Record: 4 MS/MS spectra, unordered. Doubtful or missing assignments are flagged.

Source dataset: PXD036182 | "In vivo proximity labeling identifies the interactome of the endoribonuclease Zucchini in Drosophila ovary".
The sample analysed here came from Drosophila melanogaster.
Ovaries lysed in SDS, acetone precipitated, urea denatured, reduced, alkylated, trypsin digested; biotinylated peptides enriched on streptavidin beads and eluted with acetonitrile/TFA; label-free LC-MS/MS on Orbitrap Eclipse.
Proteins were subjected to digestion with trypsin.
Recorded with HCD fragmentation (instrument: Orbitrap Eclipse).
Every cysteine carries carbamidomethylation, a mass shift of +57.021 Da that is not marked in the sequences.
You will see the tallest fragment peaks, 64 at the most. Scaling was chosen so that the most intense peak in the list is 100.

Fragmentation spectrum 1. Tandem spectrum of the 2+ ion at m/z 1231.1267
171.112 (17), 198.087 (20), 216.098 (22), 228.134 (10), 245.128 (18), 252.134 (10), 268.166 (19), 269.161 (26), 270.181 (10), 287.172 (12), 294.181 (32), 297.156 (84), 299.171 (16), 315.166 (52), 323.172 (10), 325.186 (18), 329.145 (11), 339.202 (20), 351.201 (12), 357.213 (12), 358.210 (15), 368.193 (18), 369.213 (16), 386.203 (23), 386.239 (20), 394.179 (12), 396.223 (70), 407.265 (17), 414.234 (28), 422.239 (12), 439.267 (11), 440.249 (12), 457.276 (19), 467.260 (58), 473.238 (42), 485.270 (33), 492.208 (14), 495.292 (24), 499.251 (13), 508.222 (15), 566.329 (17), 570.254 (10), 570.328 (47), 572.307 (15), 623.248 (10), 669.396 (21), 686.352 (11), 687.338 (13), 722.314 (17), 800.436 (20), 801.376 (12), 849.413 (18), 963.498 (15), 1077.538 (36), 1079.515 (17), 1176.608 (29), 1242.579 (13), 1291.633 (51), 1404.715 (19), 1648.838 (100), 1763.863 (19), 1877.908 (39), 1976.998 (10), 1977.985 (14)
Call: GASVVAVNDPFIDVNYMVYLFK
ID confidence: high, 99%
PTMs: none; Bond coverage: 17 of 21; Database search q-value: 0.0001; Protein: Glyceraldehyde-3-phosphate dehydrogenase 1 (Gapdh1, P07486); Measured neutral mass: 2460.239 Da
What each peak is: 294.18 = y2, 407.27 = y3, 570.33 = y4, 669.40 = y5, 800.44 = y6, 963.50 = y7, 1077.54 = y8, 1176.61 = y9, 1291.63 = y10, 1404.72 = y11, 1648.84 = y13, 1763.86 = y14, 1877.91 = y15, 216.10 = b3, 315.17 = b4, 414.23 = b5, 485.27 = b6, 198.09 = b3-18, 297.16 = b4-18, 396.22 = b5-18, 467.26 = b6-18, 566.33 = b7-18, 287.17 = a4, 386.24 = a5, 457.28 = a6, 171.11 = VA internal, 245.13 = PF internal, 270.18 = VVA internal, 329.15 = VND internal, 357.21 = ASVV internal, 358.21 = PFI internal, 394.18 = YMV internal, 473.24 = DPFI internal, 492.21 = DVNY internal, 508.22 = VNYM internal, 572.31 = PFIDV internal, 686.35 = PFIDVN internal

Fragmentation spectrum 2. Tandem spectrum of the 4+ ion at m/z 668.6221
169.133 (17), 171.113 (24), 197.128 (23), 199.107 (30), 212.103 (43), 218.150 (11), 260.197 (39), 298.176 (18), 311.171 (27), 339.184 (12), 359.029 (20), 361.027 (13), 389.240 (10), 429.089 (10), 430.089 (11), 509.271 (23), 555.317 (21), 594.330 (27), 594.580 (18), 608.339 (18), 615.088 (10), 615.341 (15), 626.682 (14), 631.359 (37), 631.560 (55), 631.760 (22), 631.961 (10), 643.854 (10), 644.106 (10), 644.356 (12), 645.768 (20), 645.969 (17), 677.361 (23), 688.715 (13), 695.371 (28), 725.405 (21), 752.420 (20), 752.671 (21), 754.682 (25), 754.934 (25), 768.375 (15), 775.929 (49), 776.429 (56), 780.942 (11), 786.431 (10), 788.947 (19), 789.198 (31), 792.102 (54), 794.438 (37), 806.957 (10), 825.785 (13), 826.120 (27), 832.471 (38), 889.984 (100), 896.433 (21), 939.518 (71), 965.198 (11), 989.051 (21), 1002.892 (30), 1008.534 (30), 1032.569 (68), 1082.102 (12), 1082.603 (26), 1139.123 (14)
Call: VPTPNVSVVDLTVRLGKGATYDEIK
ID confidence: fairly high, 90%
Could also be: PVTPNVSVVDLTVRLGKGATYDEIK - very low, 10%
PTMs: none; Bond coverage: 16 of 24; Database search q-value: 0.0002; Protein: Glyceraldehyde-3-phosphate dehydrogenase 1 (Gapdh1, P07486); Measured neutral mass: 2670.459 Da
What each peak is, taking the likeliest candidate: 260.20 = y2, 389.24 = y3, 768.38 = y6, 896.43 = y8, 725.41 = y13^2, 775.93 = y14^2, 832.47 = y15^2, 555.32 = y15^3, 889.98 = y16^2, 939.52 = y17^2, 626.68 = y17^3, 989.05 = y18^2, 1032.57 = y19^2, 688.72 = y19^3, 1082.10 = y20^2, 1139.12 = y21^2, 792.10 = y22^3, 594.33 = y22^4, 825.79 = y23^3, 643.85 = y24^4, 197.13 = b2, 298.18 = b3, 509.27 = b5, 608.34 = b6, 695.37 = b7, 794.44 = b8, 1008.53 = b10, 677.36 = b7-18, 776.43 = b8-18, 169.13 = a2, 171.11 = LG internal, 199.11 = PT internal, 212.10 = PN internal, 311.17 = PNV internal, 594.58 = y22^4 13C, 644.11 = y24^4 13C, 644.36 = y24^4 13C2, 826.12 = y23^3 13C, 1082.60 = y20^2 13C

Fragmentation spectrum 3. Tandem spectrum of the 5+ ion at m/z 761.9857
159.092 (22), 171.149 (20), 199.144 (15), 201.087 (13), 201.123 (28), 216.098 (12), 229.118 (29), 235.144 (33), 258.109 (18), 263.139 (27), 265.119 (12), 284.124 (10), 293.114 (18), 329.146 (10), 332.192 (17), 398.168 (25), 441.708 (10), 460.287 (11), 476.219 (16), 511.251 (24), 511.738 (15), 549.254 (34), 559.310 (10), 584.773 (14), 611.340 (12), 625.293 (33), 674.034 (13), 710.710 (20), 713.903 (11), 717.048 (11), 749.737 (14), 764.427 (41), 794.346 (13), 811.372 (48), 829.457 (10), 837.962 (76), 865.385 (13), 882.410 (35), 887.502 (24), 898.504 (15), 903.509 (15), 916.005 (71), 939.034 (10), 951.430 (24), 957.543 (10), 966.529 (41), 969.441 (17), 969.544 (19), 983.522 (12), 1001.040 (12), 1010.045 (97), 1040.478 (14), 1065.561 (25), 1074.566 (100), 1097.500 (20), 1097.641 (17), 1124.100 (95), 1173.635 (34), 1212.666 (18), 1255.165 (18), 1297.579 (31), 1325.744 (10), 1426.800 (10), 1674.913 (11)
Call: DPANINWASAGAEYVVESTGVFTTIDKASTHLKGGAK
ID confidence: fairly high, 90%
Could also be: PDANINWASAGAEYVVESTGVFTTIDKASTHLKGGAK - very low, 5%
PTMs: none; Bond coverage: 27 of 36; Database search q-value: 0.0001; Protein: Glyceraldehyde-3-phosphate dehydrogenase 1 (Gapdh1, P07486); Measured neutral mass: 3804.892 Da
What each peak is, taking the likeliest candidate: 332.19 = y4, 460.29 = y5, 898.50 = y9, 969.54 = y10, 1097.64 = y11, 1212.67 = y12, 1325.74 = y13, 1426.80 = y14, 713.90 = y14^2, 764.43 = y15^2, 1674.91 = y16, 837.96 = y16^2, 887.50 = y17^2, 916.01 = y18^2, 966.53 = y19^2, 1010.05 = y20^2, 1074.57 = y21^2, 1124.10 = y22^2, 749.74 = y22^3, 1173.64 = y23^2, 1255.17 = y24^2, 284.12 = b3, 398.17 = b4, 511.25 = b5, 625.29 = b6, 811.37 = b7, 882.41 = b8, 969.44 = b9, 1040.48 = b10, 1097.50 = b11, 1297.58 = b13, 201.12 = y2-17, 1001.04 = y20-18^2, 1065.56 = y21-18^2, 794.35 = b7-17, 865.39 = b8-17, 951.43 = b9-18, 171.15 = VV-28 internal, 199.14 = VV internal, 201.09 = AE internal, 216.10 = SAG internal, 229.12 = VE internal, 235.14 = YV-28 internal, 258.11 = GAE internal, 263.14 = YV internal, 265.12 = EY-28 internal, 293.11 = EY internal, 329.15 = AGAE internal, 159.09 = immonium W

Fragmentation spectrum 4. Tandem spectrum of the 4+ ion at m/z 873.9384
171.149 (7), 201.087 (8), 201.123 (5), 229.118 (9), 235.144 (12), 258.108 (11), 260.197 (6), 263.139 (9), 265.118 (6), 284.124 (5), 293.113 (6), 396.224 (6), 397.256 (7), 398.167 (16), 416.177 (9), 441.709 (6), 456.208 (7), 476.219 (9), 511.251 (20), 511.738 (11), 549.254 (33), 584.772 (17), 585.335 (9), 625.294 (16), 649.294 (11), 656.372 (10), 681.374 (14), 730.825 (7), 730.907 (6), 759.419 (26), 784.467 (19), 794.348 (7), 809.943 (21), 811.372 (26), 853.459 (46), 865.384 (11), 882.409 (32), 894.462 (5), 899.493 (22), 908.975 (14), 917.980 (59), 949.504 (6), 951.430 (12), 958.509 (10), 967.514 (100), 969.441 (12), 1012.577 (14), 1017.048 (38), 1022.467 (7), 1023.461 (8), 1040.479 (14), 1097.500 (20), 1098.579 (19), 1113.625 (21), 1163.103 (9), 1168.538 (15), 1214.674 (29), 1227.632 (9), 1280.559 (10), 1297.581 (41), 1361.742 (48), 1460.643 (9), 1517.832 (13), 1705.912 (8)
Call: PDANINWASAGAEYVVESTGVFTTIDKASTHLK
ID confidence: medium, 65%
Could also be: DPANINWASAGAEYVVESTGVFTTIDKASTHLK - very low, 10%
Measured neutral mass: 3491.724 Da
What each peak is, taking the likeliest candidate: 260.20 = y2, 397.26 = y3, 585.34 = y5, 656.37 = y6, 784.47 = y7, 899.49 = y8, 1012.58 = y9, 1113.63 = y10, 1214.67 = y11, 1361.74 = y12, 681.37 = y12^2, 730.91 = y13^2, 1517.83 = y14, 759.42 = y14^2, 809.94 = y15^2, 1705.91 = y16, 853.46 = y16^2, 917.98 = y17^2, 967.51 = y18^2, 1017.05 = y19^2, 1098.58 = y20^2, 1163.10 = y21^2, 284.12 = b3, 398.17 = b4, 511.25 = b5, 625.29 = b6, 811.37 = b7, 882.41 = b8, 969.44 = b9, 1040.48 = b10, 1097.50 = b11, 1168.54 = b12, 1297.58 = b13, 1460.64 = b14, 908.98 = y17-18^2, 958.51 = y18-18^2, 794.35 = b7-17, 865.38 = b8-17, 951.43 = b9-18, 1022.47 = b10-18, 1023.46 = b10-17, 1280.56 = b13-17, 201.09 = AE internal, 201.12 = VE-28 internal, 229.12 = VE internal, 235.14 = YV-28 internal, 258.11 = GAE internal, 263.14 = YV internal, 265.12 = EY-28 internal, 293.11 = EY internal